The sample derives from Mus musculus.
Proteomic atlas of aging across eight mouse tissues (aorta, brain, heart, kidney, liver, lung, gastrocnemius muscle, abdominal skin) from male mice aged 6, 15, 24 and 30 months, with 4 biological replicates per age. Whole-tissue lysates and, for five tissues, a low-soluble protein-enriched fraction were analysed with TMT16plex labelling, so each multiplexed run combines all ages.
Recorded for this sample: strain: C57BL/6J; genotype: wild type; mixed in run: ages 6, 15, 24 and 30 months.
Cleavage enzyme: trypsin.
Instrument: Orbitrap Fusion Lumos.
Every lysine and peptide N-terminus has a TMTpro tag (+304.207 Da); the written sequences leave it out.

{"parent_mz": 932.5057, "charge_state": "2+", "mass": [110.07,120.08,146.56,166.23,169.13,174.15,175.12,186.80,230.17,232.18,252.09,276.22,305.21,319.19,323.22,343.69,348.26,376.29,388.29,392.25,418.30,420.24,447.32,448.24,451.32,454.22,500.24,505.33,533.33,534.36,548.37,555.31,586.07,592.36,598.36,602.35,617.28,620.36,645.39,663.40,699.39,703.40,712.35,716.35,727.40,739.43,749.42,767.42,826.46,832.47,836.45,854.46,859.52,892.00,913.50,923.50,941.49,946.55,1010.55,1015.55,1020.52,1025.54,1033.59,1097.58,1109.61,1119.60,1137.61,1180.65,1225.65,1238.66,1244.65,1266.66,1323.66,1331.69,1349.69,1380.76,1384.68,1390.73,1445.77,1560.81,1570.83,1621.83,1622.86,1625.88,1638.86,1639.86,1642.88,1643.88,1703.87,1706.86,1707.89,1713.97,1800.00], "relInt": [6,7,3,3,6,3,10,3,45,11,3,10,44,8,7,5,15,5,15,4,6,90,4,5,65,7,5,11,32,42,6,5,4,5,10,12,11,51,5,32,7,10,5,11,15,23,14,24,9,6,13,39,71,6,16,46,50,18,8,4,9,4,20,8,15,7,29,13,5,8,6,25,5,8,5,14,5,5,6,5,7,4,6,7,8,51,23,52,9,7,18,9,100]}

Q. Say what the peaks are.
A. Imm-F at 120.08 | whole tag at 305.21 | a1 at 392.25 | b1 at 420.24 | y1 at 451.32 | a2 at 505.33 | b2 at 533.33 | y2-CH4SO at 534.36 | a3 at 592.36 | y2 at 598.36 | b3-H2O at 602.35 | b3 at 620.36 | y3-CH4SO at 663.40 | y3 at 727.40 | a4 at 739.43 | b4-H2O at 749.42 | b4 at 767.42 | y4 at 826.46 | b5-H2O at 836.45 | b5 at 854.46 | y5-CH4SO at 859.52 | a6 at 913.50 | precursor-H2O²⁺ at 923.50 | b6 at 941.49 | y6-CH4SO at 946.55 | y6 at 1010.55 | b7-H2O at 1020.52 | y7-CH4SO at 1033.59 | y7 at 1097.58 | a8 at 1109.61 | b8-H2O at 1119.60 | b8 at 1137.61 | y8-CH4SO at 1180.65 | a9 at 1238.66 | y8 at 1244.65 | b9 at 1266.66 | y9 at 1331.69 | b10-CH4SO at 1349.69 | y10-CH4SO at 1380.76

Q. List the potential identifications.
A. DLSFSSPVEM(ox)K - very high, 99%

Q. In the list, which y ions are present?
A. y1, y2, y3, y4, y6, y7, y8 and y9.

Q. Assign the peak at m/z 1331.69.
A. That's y9 at m/z 1331.69, in other words the last 9 residues (SFSSPVEMK), charge 1+.

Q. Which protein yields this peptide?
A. Heterogeneous nuclear ribonucleoproteins C1/C2 (Hnrnpc, Q9Z204), residues 227 to 237.

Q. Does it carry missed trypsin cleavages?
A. There are none.